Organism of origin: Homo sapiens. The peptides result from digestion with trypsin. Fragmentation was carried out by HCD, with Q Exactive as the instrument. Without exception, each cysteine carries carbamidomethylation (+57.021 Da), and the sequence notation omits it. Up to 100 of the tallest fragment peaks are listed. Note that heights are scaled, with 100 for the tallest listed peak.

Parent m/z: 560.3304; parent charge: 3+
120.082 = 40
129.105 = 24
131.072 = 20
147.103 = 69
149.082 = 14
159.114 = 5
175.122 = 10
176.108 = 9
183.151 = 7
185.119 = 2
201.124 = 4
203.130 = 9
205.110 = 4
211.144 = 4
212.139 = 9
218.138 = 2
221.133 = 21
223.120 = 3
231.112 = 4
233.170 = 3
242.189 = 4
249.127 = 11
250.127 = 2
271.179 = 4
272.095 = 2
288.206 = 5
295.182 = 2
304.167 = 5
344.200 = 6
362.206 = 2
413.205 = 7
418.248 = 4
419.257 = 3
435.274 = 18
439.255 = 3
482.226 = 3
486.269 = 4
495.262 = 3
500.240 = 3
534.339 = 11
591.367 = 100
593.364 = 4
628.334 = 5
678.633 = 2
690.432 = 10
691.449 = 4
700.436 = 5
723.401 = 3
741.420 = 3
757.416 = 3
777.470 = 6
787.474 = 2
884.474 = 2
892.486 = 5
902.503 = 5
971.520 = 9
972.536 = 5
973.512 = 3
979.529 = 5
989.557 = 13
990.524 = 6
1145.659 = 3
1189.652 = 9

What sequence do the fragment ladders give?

Precursor neutral mass is 1677.969 Da (m/z 560.3304, charge state 3+).

y series, C-terminal residue first, counted from water plus a proton (19.018):
y1 175.122: +156.104 = R
y2 288.206: +113.084 = L/I
y3 435.274: +147.068 = F
y4 534.339: +99.065 = V
y5 591.367: +57.028 = G
y6 690.432: +99.065 = V
y7 777.470: +87.038 = S
y8 892.486: +115.016 = D
y9 979.529: +87.043 = S
y11 1189.652: +210.123 = a gap, perhaps L/I + P
From the final y ion to the whole peptide (MH+): 489.32 = unidentified residues

The b-ion series, read from the N-terminus, with a start of 1.007 (one proton):
b2 249.127: +248.120 = a gap, perhaps F + T
b3 362.206: +113.079 = L/I
b(n) 700.436: +338.230 = unidentified residues
b(n) 787.474: +87.038 = S
b(n) 902.503: +115.029 = D

Across the two ladders, b 362.206 to the complement of y 1189.652: 128.13 = K

So far the sequence reads <248.120>LK<210.123>SDSVGVFLR, with masses in place of the unread parts. Mass does not tell L from I, so L stands for either.

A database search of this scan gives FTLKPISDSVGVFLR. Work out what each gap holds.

- FT: calculated 248.116, observed 248.120
- PI: calculated 210.137, observed 210.123
Whole peptide: calculated 1677.945 Da, measured 1677.969.

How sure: near certain
Fragment matches: [(175.122, "y1"), (288.206, "y2"), (435.274, "y3"), (218.138, "y3^2"), (534.339, "y4"), (591.367, "y5"), (690.432, "y6"), (777.470, "y7"), (892.486, "y8"), (979.529, "y9"), (1189.652, "y11"), (249.127, "b2"), (362.206, "b3"), (700.436, "b6"), (787.474, "b7"), (902.503, "b8"), (495.262, "b9^2"), (271.179, "y2-17"), (418.248, "y3-17"), (231.112, "b2-18"), (344.200, "b3-18"), (884.474, "b8-18"), (971.520, "b9-18"), (486.269, "b9-18^2"), (221.133, "a2"), (183.151, "internal PI-28"), (201.124, "internal IS"), (211.144, "internal PI"), (242.189, "internal LK"), (304.167, "internal GVF"), (413.205, "internal PISD"), (500.240, "internal PISDS"), (120.082, "immonium F")]